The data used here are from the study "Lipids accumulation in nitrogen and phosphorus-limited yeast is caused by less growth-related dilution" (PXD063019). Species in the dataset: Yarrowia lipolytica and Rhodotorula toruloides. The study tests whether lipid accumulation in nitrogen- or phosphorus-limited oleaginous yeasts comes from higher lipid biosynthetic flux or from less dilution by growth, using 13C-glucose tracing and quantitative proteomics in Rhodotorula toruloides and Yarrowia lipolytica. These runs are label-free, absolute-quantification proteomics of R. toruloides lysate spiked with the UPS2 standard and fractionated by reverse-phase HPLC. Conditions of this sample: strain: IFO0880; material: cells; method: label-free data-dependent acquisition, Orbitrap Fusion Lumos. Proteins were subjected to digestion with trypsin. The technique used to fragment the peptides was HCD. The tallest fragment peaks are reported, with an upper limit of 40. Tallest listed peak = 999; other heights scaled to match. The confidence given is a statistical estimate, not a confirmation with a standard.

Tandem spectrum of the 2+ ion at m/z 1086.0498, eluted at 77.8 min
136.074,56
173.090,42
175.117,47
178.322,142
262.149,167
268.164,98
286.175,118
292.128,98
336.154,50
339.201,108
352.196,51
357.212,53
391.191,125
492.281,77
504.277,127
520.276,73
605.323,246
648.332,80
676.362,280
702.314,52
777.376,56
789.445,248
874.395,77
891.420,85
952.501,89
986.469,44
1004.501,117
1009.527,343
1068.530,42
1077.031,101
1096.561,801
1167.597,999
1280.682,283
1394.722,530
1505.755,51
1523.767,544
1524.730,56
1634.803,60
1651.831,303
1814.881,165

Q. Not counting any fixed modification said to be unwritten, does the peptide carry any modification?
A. Modifications to report: none.

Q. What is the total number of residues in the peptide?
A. Number of residues: 20.

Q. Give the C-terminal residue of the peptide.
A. Arginine [R].

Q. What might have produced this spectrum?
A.
  LATAYQENLASGYLATLESR: 0.99

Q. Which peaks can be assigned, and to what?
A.
136.074 Y immonium
173.090 int(AT)
175.117 y1
262.149 y2
268.164 b3-H2O
286.175 b3
292.128 int(YQ)
336.154 int(TAY)
339.201 b4-H2O
357.212 b4
391.191 y3
492.281 a5
504.277 y4
520.276 b5
605.323 y5
648.332 b6
676.362 y6
777.376 b7
789.445 y7
874.395 b8-NH3
891.420 b8
952.501 y8
1004.501 b9
1009.527 y9
1096.561 y10
1167.597 y11
1280.682 y12
1394.722 y13
1505.755 y14-H2O
1523.767 y14
1634.803 y15-NH3
1651.831 y15
1814.881 y16

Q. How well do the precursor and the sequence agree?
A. By calculation the m/z is 1086.0526, which means an error of -2.6 ppm.

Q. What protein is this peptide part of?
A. RHTO0S19e01024g1_1 (RHTO0S_19e01024g, A0A061BKZ5, Rhodotorula toruloides), residues 126 to 145 (other genes whose proteins hold it: 1).